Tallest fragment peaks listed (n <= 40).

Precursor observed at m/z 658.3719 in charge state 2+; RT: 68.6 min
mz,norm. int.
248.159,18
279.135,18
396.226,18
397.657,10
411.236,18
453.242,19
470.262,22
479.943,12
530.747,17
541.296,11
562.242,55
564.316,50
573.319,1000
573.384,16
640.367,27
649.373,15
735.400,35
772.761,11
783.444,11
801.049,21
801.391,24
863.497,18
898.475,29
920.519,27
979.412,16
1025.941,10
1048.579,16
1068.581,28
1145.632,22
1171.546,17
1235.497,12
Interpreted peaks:
248.159: y2
735.400: y6
863.497: y7
920.519: y8
1048.579: y10
1145.632: y11
573.319: y11++
396.226: b5
453.242: b6
783.444: b9
1068.581: b11
564.316: b7-NH3
649.373: precursor-H2O++
411.236: PGAGK internal
Candidates:
- GLPGAGKTTWVTK - 99%
Chemical formula: C60H98N16O17
Calculated monoisotopic mass: 1314.7296 Da
Precursor error: -0.3 ppm
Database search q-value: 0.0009
Protein match: Heterogeneous nuclear ribonucleoprotein U (HNRNPU, Q00839)
Measured neutral mass: 1314.729 Da
Order not fixed by the main ion series: G1-L2, G4-A5, W10-V11, T12-K13

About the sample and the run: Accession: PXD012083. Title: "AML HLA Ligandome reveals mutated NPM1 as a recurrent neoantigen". In terms of species, the sample is from Homo sapiens. Conditions of this sample: material: peripheral blood mononuclear cells; clinical group: acute myeloid leukemia; extract: HLA-bound peptides (immunoprecipitation). No protease was added before measurement. Note that fragmentation was by CID.